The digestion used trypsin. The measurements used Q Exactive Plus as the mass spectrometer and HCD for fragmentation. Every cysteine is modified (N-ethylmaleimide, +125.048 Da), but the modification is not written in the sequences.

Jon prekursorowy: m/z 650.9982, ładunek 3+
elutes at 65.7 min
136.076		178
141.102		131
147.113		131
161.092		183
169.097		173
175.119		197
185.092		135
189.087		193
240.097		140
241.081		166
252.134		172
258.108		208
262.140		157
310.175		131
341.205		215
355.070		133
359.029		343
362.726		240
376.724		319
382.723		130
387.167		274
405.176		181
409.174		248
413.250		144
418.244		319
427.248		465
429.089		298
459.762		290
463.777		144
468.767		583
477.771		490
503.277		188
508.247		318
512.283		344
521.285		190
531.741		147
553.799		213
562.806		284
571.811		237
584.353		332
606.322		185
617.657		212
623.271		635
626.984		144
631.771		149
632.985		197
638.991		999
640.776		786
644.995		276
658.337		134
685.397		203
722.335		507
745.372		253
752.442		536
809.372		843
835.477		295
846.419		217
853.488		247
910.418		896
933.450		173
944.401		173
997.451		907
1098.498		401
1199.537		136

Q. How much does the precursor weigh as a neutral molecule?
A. 1949.973 Da, where the mass equals 3 times (m/z − 1.00728).

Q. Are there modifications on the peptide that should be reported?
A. Yes, record oxidation on M16.

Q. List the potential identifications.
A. KRGELPATTSTSVDVM(+15.99)DK [0.99]

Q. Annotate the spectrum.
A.
141.10,int. PA-CO
147.11,y1+
161.09,int. TS-CO
169.10,int. PA
189.09,int. TS
262.14,y2+
341.21,b6++
376.72,b7++
409.17,y3+
418.24,b8-H2O++
427.25,b8++
468.77,b9-H2O++
477.77,b9++
508.25,y4+
512.28,b10-H2O++
521.29,b10++
562.81,b11-H2O++
571.81,b11++
584.35,b5+
606.32,b12-H2O++
623.27,y5+
645.00,precursor-H2O+++
658.34,y6-CH4SO+
722.34,y6+
745.37,y7-CH4SO+
752.44,b7+
809.37,y7+
835.48,b8-H2O+
846.42,y8-CH4SO+
853.49,b8+
910.42,y8+
933.45,y9-CH4SO+
997.45,y9+
1098.50,y10+
1199.54,y11+

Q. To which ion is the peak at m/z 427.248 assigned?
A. The peak at m/z 427.248 is b8++: the first 8 residues (KRGELPAT), charge 2+.

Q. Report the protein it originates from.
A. Eukaryotic translation initiation factor 3 subunit C (eIF3c, A1ZAX1), residues 499 to 516.

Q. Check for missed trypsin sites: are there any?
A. Missed after K1 and R2; count 2.